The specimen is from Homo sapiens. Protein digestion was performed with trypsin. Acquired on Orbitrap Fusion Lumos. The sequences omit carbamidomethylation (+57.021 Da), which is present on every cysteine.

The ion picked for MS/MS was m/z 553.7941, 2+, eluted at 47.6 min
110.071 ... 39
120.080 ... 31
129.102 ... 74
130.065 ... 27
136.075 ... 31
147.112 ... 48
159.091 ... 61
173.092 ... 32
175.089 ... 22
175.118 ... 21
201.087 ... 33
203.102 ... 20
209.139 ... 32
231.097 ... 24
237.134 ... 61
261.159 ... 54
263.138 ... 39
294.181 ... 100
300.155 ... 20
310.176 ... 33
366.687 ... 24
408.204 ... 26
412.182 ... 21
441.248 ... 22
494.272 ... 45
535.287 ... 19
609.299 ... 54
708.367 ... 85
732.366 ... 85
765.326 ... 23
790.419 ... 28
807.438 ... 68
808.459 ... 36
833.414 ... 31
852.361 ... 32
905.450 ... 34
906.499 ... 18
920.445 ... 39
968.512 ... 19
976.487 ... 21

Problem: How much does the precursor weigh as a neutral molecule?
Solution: The m/z less the proton mass (1.00728), all multiplied by 2, is 1105.574 Da.

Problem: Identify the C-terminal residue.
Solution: R, that is, arginine.

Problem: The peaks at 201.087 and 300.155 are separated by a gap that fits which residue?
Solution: For a gap of 99.068, the match is valine (V), with residue mass 99.068.

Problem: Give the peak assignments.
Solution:
175.12  y1
494.27  y4
609.30  y5
708.37  y6
807.44  y7
906.50  y8
201.09  b2
300.16  b3
173.09  a2
136.08  immonium Y

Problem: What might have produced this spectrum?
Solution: EAVVVDYGVR 99%

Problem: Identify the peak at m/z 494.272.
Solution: m/z 494.272 is labelled y4, which refers to the last 4 residues (YGVR), charge 1+.

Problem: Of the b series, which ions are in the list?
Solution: b2 and b3.

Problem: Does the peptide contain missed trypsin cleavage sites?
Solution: No, none.